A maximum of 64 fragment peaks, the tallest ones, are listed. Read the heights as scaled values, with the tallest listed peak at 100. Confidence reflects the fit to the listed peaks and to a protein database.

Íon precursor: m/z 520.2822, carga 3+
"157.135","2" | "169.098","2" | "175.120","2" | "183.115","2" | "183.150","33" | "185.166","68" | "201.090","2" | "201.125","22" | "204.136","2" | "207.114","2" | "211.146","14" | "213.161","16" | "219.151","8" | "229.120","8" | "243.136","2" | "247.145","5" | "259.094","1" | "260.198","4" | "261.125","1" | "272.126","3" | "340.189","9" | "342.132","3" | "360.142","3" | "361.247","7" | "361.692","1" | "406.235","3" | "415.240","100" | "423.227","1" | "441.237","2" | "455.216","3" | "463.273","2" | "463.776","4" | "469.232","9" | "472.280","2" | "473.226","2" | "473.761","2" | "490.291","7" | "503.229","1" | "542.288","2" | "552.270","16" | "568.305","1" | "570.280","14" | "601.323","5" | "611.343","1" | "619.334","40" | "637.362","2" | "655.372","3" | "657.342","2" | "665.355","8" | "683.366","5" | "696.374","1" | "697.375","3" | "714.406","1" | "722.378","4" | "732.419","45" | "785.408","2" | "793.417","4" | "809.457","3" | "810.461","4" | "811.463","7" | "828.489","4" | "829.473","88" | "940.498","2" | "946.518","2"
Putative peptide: no confident match
Measured neutral mass: 1557.825 Da

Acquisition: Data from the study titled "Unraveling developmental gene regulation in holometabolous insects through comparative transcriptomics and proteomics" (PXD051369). Sample from Bombyx mori. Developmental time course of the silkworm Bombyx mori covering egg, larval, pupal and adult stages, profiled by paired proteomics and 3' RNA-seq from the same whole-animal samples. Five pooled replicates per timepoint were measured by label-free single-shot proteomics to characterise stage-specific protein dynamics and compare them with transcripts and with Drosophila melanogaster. Experimental condition: material: whole animal; time: egg, freshly laid (white); stage: egg. The digesting enzyme was trypsin. Peptides were fragmented with HCD and the spectra were recorded on Orbitrap Exploris 480.